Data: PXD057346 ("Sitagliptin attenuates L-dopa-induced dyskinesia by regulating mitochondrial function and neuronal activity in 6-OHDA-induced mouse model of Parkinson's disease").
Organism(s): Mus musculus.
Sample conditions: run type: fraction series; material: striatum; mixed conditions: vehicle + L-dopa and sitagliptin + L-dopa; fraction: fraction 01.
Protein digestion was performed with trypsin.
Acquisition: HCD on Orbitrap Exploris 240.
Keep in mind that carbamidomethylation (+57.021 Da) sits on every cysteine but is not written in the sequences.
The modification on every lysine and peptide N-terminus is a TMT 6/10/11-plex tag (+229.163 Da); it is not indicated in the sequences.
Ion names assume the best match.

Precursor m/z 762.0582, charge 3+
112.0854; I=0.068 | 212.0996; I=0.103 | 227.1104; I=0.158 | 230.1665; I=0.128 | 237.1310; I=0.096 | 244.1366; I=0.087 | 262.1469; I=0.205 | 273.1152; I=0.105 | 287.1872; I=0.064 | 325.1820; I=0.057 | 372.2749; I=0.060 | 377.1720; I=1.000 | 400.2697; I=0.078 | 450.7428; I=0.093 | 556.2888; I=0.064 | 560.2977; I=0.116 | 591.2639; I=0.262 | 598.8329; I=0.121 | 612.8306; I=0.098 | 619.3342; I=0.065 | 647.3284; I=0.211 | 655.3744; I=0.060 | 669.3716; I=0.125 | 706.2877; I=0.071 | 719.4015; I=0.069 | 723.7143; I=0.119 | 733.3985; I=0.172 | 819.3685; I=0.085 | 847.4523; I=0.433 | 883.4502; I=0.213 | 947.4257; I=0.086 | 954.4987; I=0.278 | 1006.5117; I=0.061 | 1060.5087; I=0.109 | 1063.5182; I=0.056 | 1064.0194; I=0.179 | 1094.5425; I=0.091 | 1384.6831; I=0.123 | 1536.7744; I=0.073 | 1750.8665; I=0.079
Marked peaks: {"y(3)": 377.1720, "b(13)^2+": 847.4523, "b(15)^2+": 954.4987, "y(5)": 591.2639, "b(6)-NH3": 883.4502, "b(4)": 647.3284, "b(11)^2+": 733.3985, "whole tag": 230.1665, "b(10)^2+": 669.3716, "y(12)": 1384.6831, "b(3)": 560.2977, "y(9)": 1060.5087, "y(2)-NH3": 273.1152, "internal PN": 212.0996, "b(9)^2+": 612.8306, "b(6)^2+": 450.7428, "b(8)-NH3": 1094.5425, "internal SR": 244.1366, "y(8)": 947.4257, "y(7)": 819.3685, "b(2)": 400.2697, "y(6)": 706.2877, "Imm-R-NH3": 112.0854, "a(4)": 619.3342, "b(8)^2+": 556.2888, "b(1)": 287.1872, "a(2)": 372.2749, "internal PNI": 325.1820}
Candidate: GICSPRPNILQLDVDSRD - 99%
Explained intensity: 78%
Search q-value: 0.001
Protein match: Integrin alpha-7 (Itga7, Q61738)
Taxon: Mus musculus
Observed mass: 2283.153 Da